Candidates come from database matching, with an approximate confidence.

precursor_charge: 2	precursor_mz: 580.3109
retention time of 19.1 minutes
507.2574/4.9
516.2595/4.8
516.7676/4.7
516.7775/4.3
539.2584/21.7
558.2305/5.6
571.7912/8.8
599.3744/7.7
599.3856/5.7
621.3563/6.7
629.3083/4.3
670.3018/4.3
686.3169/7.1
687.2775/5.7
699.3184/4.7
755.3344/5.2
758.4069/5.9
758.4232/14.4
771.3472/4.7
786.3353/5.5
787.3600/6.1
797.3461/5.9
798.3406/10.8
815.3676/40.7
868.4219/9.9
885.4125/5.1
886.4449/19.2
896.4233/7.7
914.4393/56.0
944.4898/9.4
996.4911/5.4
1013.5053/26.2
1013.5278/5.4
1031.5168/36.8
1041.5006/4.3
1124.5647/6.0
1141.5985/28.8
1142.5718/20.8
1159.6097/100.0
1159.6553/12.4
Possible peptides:
1) KSGQ(deam)HFEVVK, 98%
Elemental formula: C52H82N14O16; Monoisotopic mass: 1158.6033 Da; Precursor error: +3.4 ppm; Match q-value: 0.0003; From protein: Triosephosphate isomerase (tpiA, A0A3M7L7U7); Location: 136-145
Peak identities: 507.2574 is b9 2+ | 516.2595 is y9 2+ | 539.2584 is b5 | 571.7912 is parent-NH3 2+ | 621.3563 is y5 | 686.3169 is b6 | 758.4232 is y6 | 798.3406 is b7-NH3 | 815.3676 is b7 | 886.4449 is a8 | 896.4233 is b8-H2O | 914.4393 is b8 | 944.4898 is y8 | 996.4911 is b9-NH3 | 1013.5053 is b9 | 1031.5168 is y9 | 1159.6097 is parent

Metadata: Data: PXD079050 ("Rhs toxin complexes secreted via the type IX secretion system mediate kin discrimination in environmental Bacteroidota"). The sample was sourced from Chryseobacterium nematophagum. Conditions of this sample: material: culture supernatant (secreted proteins); time: overnight culture; extract: TCA precipitation. For digestion, trypsin was used. Instrument for these spectra: timsTOF HT.